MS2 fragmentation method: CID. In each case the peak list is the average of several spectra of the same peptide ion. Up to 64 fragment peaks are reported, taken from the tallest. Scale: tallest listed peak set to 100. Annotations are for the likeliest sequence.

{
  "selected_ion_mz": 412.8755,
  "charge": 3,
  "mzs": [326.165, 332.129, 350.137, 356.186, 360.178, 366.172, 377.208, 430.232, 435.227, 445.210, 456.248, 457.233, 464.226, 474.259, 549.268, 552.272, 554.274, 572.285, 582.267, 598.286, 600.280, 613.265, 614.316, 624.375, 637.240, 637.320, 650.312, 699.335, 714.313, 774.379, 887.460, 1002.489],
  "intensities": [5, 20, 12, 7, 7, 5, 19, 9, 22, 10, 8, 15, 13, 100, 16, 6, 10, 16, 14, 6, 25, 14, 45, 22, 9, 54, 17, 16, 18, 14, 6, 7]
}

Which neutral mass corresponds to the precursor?
The value is 1235.605 Da, the product of (m/z − 1.00728) and 3.

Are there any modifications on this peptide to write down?
Modifications to report: none.

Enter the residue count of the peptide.
The peptide has 10 residues.

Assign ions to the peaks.
377.208 y3 +TTR, 474.259 y4 +P, 637.320 y5 +Y, 774.379 y6 +H, 887.460 y7 +L, 1002.489 y8 +D, 350.137 b3 +HPD, 600.280 b5 +LH, 360.178 y3-NH3, 456.248 y4-H2O, 457.233 y4-NH3, 435.227 y7-H2O^2+, 332.129 b3-H2O, 445.210 b4-H2O, 582.267 b5-H2O, 572.285 a5, 326.165 int. PDL, 366.172 int. DLH

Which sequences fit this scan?
HPDLHYPTTR
Assignment confidence: high, 99%
Other possibilities: none found